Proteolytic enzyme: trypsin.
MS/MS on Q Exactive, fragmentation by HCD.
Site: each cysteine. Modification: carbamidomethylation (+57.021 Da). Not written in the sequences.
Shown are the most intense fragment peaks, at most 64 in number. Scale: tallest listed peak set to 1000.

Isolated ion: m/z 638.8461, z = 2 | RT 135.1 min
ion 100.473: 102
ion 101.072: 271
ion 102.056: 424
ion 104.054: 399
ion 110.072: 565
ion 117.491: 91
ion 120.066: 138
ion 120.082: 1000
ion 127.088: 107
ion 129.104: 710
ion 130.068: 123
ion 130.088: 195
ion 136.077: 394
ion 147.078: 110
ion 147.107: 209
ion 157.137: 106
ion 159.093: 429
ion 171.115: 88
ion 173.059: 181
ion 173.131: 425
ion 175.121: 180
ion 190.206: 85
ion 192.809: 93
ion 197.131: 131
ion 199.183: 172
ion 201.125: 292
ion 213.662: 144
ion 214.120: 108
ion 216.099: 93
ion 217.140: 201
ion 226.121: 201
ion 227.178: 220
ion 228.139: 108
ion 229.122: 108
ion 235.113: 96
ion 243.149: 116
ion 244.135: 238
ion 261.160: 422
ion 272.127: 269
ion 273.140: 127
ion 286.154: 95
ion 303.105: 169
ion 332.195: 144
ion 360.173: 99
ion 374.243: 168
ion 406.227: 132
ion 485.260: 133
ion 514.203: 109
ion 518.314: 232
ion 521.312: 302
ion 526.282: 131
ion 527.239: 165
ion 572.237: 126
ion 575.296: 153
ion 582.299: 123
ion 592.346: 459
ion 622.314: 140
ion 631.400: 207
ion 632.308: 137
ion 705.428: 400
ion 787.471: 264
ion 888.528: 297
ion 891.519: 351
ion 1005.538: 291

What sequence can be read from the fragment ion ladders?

A neutral mass of 1275.678 Da follows from the precursor at m/z 638.8461 with charge 2+.

y series, read from the C-terminus, beginning at water plus a proton (19.018):
y2 261.160: +242.142 = a mass that would fit E + L/I, or K + N
y3 374.243: +113.083 = L/I
y4 521.312: +147.069 = F
y5 592.346: +71.034 = A
y6 705.428: +113.082 = L/I
y7 891.519: +186.091 = W
Delta (MH+ - last y): 385.17 = an unassigned stretch

b ions read from the N-terminal end; the starting point is a proton (1.007):
b2 173.059: +172.052 = a mass that would fit D + G
b3 272.127: +99.068 = V
b5 572.237: +300.110 = a mass that would fit H + Y, or N + W

Between the cleavages of b 272.127 and y 891.519, by the precursor mass: 114.05 = N

Combined: [172.052]VNWLAFL[242.142]. These steps give only the mass of each gap. Each L may be isoleucine.

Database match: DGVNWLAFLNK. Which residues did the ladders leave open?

DG accounts for the 172.052 gap (calc. 172.048).
NK accounts for the 242.142 gap (calc. 242.138).
Whole peptide: calculated 1275.661 Da, measured 1275.678.

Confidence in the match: 0.99
Marked peaks:
  120.082 Imm-F
  129.104 y1-H2O+
  130.088 y1-NH3+
  159.093 Imm-W
  173.059 b2+
  243.149 y2-H2O+
  244.135 a3+
  261.160 y2+
  272.127 b3+
  374.243 y3+
  521.312 y4+
  572.237 b5+
  592.346 y5+
  705.428 y6+
  891.519 y7+
  1005.538 y8+